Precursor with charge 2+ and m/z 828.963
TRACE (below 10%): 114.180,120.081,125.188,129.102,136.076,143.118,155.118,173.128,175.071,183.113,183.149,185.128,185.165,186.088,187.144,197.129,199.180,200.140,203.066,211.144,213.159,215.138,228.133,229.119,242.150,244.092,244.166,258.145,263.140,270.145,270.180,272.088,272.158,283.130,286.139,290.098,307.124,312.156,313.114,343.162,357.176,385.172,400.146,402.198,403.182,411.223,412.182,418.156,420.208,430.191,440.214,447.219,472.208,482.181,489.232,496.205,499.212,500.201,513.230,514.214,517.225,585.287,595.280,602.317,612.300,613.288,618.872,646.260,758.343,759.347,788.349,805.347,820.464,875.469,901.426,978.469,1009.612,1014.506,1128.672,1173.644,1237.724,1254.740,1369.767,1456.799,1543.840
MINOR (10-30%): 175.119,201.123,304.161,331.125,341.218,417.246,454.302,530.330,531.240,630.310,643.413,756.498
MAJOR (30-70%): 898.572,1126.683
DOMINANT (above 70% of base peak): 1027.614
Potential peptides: {"LSSDQVEAALLLLER": "99%"}
Modifications: none
Theoretical neutral mass: 1655.9094 Da
Cleavages seen: 13 of 14
Neutral mass: 1655.911 Da
Order not fixed by the main ion series: none
Assigned peaks:
y9 1027.61
y8 898.57
y10 1126.68
y5 643.41
y6 756.50
y4 530.33
y3 417.25
y1 175.12
internal SDQ 331.13
b2 201.12
b5 531.24
b6 630.31
y2 304.16
y11 1254.74
b4 403.18
internal DQ 244.09
y13 1456.80
internal SSDQ 418.16
y12 1369.77
a2 173.13
b2-H2O 183.11
b3-H2O 270.15
b6-H2O 612.30
a6 602.32
b5-NH3 514.21
internal SDQV 430.19
b9 901.43
internal SD 203.07
b7 759.35
internal SSD 290.10
b4-H2O 385.17
b5-H2O 513.23
y9-H2O 1009.61
b10 1014.51
y11-NH3 1237.72
internal QV 228.13
b6-NH3 613.29
internal SDQ-H2O 313.11
internal AL 185.13
internal DQV 343.16
y11-H2O++ 618.87
internal SS 175.07
y14 1543.84
internal VE 229.12
internal QVE 357.18
internal QV-CO 200.14
internal SSD-H2O 272.09

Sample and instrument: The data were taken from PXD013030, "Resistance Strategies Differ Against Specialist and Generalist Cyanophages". Conditions of this sample: organism: Synechococcus; treatment: cyanophage infection. Protein cleavage by trypsin. Instrument and fragmentation method: Q Exactive, HCD.